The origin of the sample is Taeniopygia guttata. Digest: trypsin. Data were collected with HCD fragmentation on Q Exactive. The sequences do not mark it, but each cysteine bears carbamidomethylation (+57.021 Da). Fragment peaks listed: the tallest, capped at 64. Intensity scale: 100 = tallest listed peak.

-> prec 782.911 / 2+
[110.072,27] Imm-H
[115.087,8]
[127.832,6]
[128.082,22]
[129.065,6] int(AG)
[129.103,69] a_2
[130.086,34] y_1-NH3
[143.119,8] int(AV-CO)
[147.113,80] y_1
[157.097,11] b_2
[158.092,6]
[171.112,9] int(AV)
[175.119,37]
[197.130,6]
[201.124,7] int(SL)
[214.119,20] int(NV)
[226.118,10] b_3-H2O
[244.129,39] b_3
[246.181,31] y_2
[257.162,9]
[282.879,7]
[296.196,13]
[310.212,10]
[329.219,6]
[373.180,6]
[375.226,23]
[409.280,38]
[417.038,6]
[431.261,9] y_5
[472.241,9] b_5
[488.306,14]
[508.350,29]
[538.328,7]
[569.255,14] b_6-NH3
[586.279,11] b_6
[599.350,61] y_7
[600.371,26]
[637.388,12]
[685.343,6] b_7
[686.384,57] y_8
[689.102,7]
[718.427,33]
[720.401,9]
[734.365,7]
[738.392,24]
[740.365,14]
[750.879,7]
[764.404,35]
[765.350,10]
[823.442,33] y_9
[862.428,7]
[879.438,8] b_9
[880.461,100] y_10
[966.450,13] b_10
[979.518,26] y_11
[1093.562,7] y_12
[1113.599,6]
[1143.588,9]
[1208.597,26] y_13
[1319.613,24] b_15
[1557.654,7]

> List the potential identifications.
#1 VGSLDNVGHSPAGGAVK (confidence 99%)

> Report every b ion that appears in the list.
b2, b3, b5, b6, b7, b9, b10 and b15.

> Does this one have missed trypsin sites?
None.

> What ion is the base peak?
m/z 880.461 = y_10; the last 10 residues (GHSPAGGAVK), charge 1+.

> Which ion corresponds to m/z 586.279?
You are looking at b_6 at m/z 586.279, which corresponds to the first 6 residues (VGSLDN), charge 1+.